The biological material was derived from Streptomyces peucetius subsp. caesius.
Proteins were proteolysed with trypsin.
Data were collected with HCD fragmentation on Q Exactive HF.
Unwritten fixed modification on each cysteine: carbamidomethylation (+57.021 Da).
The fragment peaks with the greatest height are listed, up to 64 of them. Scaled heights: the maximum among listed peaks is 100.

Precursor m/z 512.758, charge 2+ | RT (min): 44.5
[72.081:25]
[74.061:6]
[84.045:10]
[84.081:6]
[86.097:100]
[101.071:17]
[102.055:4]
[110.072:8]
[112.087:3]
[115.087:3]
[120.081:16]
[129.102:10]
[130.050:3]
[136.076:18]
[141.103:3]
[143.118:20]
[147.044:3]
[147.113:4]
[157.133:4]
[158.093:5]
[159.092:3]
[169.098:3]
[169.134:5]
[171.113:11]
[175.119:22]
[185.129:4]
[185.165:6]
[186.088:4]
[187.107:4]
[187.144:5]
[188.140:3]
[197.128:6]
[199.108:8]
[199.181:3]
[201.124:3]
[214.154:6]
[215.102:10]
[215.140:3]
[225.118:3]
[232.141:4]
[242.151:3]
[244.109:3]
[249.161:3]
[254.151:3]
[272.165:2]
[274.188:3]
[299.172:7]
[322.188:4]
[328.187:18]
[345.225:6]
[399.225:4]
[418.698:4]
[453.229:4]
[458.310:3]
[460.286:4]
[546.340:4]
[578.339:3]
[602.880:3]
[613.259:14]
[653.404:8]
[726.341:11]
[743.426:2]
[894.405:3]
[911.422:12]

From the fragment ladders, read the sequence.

A neutral mass of 1023.501 Da follows from the precursor at m/z 512.758 with charge 2+.

Starting from water plus a proton (19.018), the y series reads from the C-terminus:
y1 175.119: +156.101 = R
y2 322.188: +147.069 = F
y3 453.229: +131.041 = M
y4 613.259: +160.030 = C(+57.02)
y5 726.341: +113.082 = L/I
y7 911.422: +185.081 = possibly A + N, or G + Q (order not shown)
Whole peptide (MH+) minus the last y ion: 113.09 = L/I

The b series is read from the N-terminus and starts from a proton (1.007):
b2 171.113: +170.106 = possibly A + V, or G + L/I (order not shown)
b3 299.172: +128.059 = Q

b 171.113 plus y 911.422 differs from the neutral mass plus two protons by 57.02 = G

Assigned peptide IGQLCMFR, theoretical mass 1023.499 Da. The ladders do not distinguish L from I.

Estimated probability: 0.99
Ions assigned: 84.045 is imm. Q-NH3 | 86.097 is imm. L/I | 101.071 is imm. Q | 112.087 is imm. R-NH3 | 120.081 is imm. F | 143.118 is a2 | 158.093 is y1-NH3 | 171.113 is b2 | 175.119 is y1 | 186.088 is internal GQ | 214.154 is internal QL-CO | 242.151 is internal QL | 299.172 is b3 | 322.188 is y2 | 453.229 is y3 | 613.259 is y4 | 726.341 is y5 | 894.405 is y7-NH3 | 911.422 is y7